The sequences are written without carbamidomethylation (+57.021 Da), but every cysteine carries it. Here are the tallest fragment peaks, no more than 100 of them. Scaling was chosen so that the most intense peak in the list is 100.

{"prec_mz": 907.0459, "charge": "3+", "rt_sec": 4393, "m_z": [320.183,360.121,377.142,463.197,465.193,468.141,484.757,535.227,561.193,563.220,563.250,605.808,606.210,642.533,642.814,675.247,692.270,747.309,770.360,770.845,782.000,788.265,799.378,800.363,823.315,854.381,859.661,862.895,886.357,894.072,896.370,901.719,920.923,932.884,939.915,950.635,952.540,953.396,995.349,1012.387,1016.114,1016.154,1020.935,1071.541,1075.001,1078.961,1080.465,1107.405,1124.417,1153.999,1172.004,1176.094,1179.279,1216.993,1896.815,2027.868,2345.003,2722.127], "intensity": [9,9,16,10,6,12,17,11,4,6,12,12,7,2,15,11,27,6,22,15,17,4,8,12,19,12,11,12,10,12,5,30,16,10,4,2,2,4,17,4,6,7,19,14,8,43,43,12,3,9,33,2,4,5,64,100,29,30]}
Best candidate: DNFWEMGDQGPCGPCSEIHVDLR
Posterior probability: 90%
Modifications: only the fixed ones; Calculated mass: 2718.1261 Da; Mass error: -3.8 ppm; Backbone bonds with an ion: 8 of 22; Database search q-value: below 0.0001; Protein: Alanine--tRNA ligase (alaS, A5FIP9); Protein positions: 163-185; Residues whose order the peaks leave open: D1-F3, G7-D8, Q9-G10, P11-C15, S16-I18, H19-R23
Fragment ions: 2027.868 y18; 1896.815 y17; 1078.961 y19^2; 1172.004 y20^2; 692.270 b5; 770.360 y13^2; 823.315 b6; 484.757 y8^2; 995.349 b8; 377.142 b3; 854.381 y15-17^2; 862.895 y15^2; 675.247 b5-17; 535.227 a4; 463.197 int FWE; 360.121 b3-17; 320.183 y5^2; 563.220 b4; 939.915 y17-18^2

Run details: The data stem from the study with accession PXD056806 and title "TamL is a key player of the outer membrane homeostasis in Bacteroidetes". organism=Flavobacterium johnsoniae. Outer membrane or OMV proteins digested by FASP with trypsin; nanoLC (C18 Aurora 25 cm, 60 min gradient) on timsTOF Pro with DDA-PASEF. Peptides were generated by digestion with trypsin. Instrument = timsTOF Pro.